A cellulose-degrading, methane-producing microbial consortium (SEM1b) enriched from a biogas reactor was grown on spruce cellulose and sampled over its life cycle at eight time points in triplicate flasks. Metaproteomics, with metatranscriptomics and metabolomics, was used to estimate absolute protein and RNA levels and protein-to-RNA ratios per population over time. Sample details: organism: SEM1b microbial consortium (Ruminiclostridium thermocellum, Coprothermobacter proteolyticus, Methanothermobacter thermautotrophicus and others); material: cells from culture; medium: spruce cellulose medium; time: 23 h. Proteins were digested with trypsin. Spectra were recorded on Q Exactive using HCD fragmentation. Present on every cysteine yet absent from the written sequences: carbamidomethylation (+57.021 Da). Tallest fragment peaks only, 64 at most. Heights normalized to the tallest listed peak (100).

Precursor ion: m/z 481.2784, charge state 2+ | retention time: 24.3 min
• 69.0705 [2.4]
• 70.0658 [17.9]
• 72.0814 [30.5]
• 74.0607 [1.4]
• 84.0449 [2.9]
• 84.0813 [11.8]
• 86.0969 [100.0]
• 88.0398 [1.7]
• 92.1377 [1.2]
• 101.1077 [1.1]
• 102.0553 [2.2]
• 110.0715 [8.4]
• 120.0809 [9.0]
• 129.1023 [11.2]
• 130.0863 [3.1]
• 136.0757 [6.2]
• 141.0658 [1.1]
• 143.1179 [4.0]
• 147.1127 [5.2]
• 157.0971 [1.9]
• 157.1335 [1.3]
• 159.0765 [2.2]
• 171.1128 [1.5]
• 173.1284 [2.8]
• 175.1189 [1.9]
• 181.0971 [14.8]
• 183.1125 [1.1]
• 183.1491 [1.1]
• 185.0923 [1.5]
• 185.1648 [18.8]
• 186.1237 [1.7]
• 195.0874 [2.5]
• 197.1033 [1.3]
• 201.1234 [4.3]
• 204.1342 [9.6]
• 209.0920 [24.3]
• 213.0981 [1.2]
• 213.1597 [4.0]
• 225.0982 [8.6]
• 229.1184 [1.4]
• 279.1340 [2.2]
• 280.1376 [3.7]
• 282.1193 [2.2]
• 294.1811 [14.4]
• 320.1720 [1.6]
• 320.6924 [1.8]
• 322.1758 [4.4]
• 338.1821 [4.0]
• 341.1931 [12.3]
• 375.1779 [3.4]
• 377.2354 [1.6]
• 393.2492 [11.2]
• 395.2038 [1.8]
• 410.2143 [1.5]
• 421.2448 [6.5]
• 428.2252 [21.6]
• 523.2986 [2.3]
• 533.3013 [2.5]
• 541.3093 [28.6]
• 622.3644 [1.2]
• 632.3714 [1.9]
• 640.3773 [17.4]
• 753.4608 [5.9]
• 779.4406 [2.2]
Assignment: (-17.03)-QPIVLSHGK [0.99]
PTMs: cyclisation to pyroglutamate on the N-terminus
Molecular formula: C44H72N12O12
Monoisotopic mass: 960.5393 Da
Precursor error: +3.1 ppm
Bonds covered: 7 of 8
Protein: Acetylornithine aminotransferase (argD, O27392)
Position in protein: 21-29
Neutral mass: 960.542 Da
Order not fixed by the main ion series: Q1-P2
Matched peaks:
• 69.0705 [2.4] (?)
• 70.0658 [17.9] (imm P)
• 72.0814 [30.5] (imm V)
• 74.0607 [1.4] (?)
• 84.0449 [2.9] (a1+)
• 84.0813 [11.8] (imm K-NH3)
• 86.0969 [100.0] (imm L/I)
• 88.0398 [1.7] (?)
• 92.1377 [1.2] (?)
• 101.1077 [1.1] (imm K)
• 102.0553 [2.2] (?)
• 110.0715 [8.4] (imm H)
• 120.0809 [9.0] (?)
• 129.1023 [11.2] (y1-H2O+)
• 130.0863 [3.1] (y1-NH3+)
• 136.0757 [6.2] (?)
• 141.0658 [1.1] (?)
• 143.1179 [4.0] (?)
• 147.1127 [5.2] (y1+)
• 157.0971 [1.9] (?)
• 157.1335 [1.3] (?)
• 159.0765 [2.2] (?)
• 171.1128 [1.5] (?)
• 173.1284 [2.8] (int(LS-CO))
• 175.1189 [1.9] (?)
• 181.0971 [14.8] (a2+)
• 183.1125 [1.1] (int(LS-H2O))
• 183.1491 [1.1] (?)
• 185.0923 [1.5] (?)
• 185.1648 [18.8] (int(IV-CO))
• 186.1237 [1.7] (y2-H2O+)
• 195.0874 [2.5] (int(HG))
• 197.1033 [1.3] (int(SH-CO))
• 201.1234 [4.3] (int(LS))
• 204.1342 [9.6] (y2+)
• 209.0920 [24.3] (b2+)
• 213.0981 [1.2] (?)
• 213.1597 [4.0] (int(IV))
• 225.0982 [8.6] (int(SH))
• 229.1184 [1.4] (?)
• 279.1340 [2.2] (?)
• 280.1376 [3.7] (?)
• 282.1193 [2.2] (int(SHG))
• 294.1811 [14.4] (a3+)
• 320.1720 [1.6] (int(LSH-H2O))
• 320.6924 [1.8] (y6++)
• 322.1758 [4.4] (b3+)
• 338.1821 [4.0] (int(LSH))
• 341.1931 [12.3] (y3+)
• 375.1779 [3.4] (?)
• 377.2354 [1.6] (y7++)
• 393.2492 [11.2] (a4+)
• 395.2038 [1.8] (int(LSHG))
• 410.2143 [1.5] (y4-H2O+)
• 421.2448 [6.5] (b4+)
• 428.2252 [21.6] (y4+)
• 523.2986 [2.3] (y5-H2O+)
• 533.3013 [2.5] (?)
• 541.3093 [28.6] (y5+)
• 622.3644 [1.2] (y6-H2O+)
• 632.3714 [1.9] (?)
• 640.3773 [17.4] (y6+)
• 753.4608 [5.9] (y7+)
• 779.4406 [2.2] (?)